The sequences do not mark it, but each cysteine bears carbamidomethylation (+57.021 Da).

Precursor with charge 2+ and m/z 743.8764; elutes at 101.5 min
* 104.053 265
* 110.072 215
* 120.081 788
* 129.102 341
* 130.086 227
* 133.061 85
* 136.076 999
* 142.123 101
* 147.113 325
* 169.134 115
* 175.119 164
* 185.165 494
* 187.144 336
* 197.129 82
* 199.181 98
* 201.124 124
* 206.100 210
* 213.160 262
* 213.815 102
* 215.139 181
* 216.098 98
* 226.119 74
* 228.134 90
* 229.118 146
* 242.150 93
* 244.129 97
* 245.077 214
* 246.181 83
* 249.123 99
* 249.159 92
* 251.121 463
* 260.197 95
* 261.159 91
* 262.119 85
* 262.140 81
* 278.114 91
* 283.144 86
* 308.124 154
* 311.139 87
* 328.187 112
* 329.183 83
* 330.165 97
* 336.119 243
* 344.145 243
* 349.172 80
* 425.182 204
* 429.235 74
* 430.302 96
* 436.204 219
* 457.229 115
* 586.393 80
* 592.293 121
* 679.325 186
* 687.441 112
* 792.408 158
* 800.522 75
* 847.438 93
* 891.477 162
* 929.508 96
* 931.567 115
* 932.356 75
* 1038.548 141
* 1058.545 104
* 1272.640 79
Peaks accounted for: 147.113 y1 +K, 262.140 y2 +D, 349.172 y3 +S, 436.204 y4 +S, 592.293 y6 +GV, 679.325 y7 +S, 792.408 y8 +L, 891.477 y9 +V, 1038.548 y10 +F, 336.119 b3 +N(deam)GY, 129.102 y1-H2O, 130.086 y1-NH3, 244.129 y2-H2O, 308.124 a3, 120.081 Imm-F, 136.076 Imm-Y
Best match: N(deam)GYLFVLSGVSSDK, secure
Modifications: deamidation on N1
Theoretical neutral mass: 1485.7351 Da
Precursor error: +2.1 ppm
Explained intensity: 39%
Backbone bonds with an ion: 10 of 13
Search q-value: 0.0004
Precursor neutral mass: 1485.738 Da

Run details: The sample was sourced from Staphylococcus aureus. Protease for the digest: trypsin. Mass spectrometer used: Q Exactive HF.